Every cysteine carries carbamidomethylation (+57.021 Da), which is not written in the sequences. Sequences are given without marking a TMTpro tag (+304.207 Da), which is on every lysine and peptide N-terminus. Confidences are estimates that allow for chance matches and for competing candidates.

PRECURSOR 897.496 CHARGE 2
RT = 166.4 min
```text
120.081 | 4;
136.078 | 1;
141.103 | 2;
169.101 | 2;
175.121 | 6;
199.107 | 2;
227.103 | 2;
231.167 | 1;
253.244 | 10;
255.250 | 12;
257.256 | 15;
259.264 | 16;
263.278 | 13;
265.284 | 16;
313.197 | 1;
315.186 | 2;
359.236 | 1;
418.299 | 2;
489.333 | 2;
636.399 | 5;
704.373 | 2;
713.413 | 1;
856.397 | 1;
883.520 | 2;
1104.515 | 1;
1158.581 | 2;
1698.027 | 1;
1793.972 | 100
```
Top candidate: LAFPELDMVDLAR
Conf.: 0.90
Modified residues: only the fixed ones
Molecular formula: C75[13C]7H133N17[15N]2O23S
Calculated monoisotopic mass: 1792.9718 Da
Backbone bonds with an ion: 6 of 12
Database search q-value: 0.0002
From protein: Haloacid dehalogenase-like hydrolase domain-containing 5 isoform X3 (Hdhd5, A0A9J7GFF1)
Peak labels:
  120.081 immonium F
  175.121 y1
  359.236 y3
  418.299 b1
  489.333 b2
  636.399 b3
  704.373 y6
  1158.581 y10
  1793.972 p
Probable second peptide in the scan: YADDSFTPAFVSTVGIDFK (3+, m/z 896.81): y3 713.413, b5 856.397, y5 883.520, b7 1104.515

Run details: Sample: Cricetulus griseus. Conditions of this sample: run type: fraction series; strain: CHO-K1 GS; material: cells; extract: tryptic peptides, high pH reversed-phase fraction; fraction: fraction 3. The protease here was trypsin. The mass spectrometer was timsTOF Pro.